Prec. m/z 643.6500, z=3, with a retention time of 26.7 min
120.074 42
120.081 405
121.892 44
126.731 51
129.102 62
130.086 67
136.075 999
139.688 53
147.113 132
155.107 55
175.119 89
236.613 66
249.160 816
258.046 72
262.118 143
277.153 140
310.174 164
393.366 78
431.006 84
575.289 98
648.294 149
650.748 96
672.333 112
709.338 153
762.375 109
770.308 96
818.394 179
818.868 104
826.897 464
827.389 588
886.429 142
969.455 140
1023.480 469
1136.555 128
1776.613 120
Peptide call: YLQ(+0.98)STQAIHDVFSQYK - fairly confident, 90%; YLQSTQ(+0.98)AIHDVFSQYK - doubtful, 10%
Modifications: deamidation on Q3
Formula: C88H129N21O28
Monoisotopic mass: 1927.9316 Da
Precursor error: -1.8 ppm
Bond coverage: 8 of 15
Precursor neutral mass: 1927.928 Da
Peak assignments for the leading candidate: {"imm. F": 120.081, "y1-H2O": 129.102, "y1-NH3": 130.086, "imm. Y": 136.075, "y1": 147.113, "a2": 249.160, "b2": 277.153, "y2": 310.174, "y5": 672.333, "y13++": 762.375, "y14-NH3++": 818.394, "y14++": 826.897, "y7": 886.429, "y8": 1023.480, "y9": 1136.555}

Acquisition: Species of origin: Homo sapiens. Conditions of this sample: run type: fraction series; strain: HEK293; material: cells; fraction: 18. enzyme=trypsin. The fragmentation method was HCD.